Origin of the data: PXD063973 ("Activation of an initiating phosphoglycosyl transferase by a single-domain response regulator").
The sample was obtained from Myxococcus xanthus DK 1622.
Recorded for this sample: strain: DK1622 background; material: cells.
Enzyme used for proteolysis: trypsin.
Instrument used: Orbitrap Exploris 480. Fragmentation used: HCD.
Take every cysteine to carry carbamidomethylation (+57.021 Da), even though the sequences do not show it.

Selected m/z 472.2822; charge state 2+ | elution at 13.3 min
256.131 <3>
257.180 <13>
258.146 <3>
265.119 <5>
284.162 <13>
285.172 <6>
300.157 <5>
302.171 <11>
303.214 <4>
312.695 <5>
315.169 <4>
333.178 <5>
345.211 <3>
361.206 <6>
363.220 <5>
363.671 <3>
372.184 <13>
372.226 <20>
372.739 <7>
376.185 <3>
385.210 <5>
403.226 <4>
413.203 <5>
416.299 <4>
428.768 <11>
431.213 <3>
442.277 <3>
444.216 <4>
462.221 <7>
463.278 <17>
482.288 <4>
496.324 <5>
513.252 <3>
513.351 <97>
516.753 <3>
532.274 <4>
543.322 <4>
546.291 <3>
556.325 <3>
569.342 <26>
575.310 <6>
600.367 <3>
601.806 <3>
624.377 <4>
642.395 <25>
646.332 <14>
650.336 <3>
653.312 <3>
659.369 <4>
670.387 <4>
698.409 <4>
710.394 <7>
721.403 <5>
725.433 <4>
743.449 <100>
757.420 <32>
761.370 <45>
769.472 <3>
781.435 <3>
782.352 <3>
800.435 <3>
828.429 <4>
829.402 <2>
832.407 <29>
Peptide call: SLTEPLKR, confident
Monoisotopic mass: 942.5498 Da | Error: +0.0 ppm | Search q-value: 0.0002 | Source protein: Large ribosomal subunit protein uL2 (rplB, Q1D772) | Location: 32-39 | Taxon: Myxococcus xanthus | Precursor neutral mass: 942.550 Da
Explained peaks:
y4^2	257.180
b3-H2O	284.162
b3	302.171
y2	303.214
y5-H2O^2	312.695
y6-H2O^2	363.220
y6^2	372.226
b4-H2O	413.203
y3	416.299
y7^2	428.768
b4	431.213
parent-H2O^2	463.278
y4-NH3	496.324
y4	513.351
y5-H2O	624.377
y5	642.395
y6-H2O	725.433
y6	743.449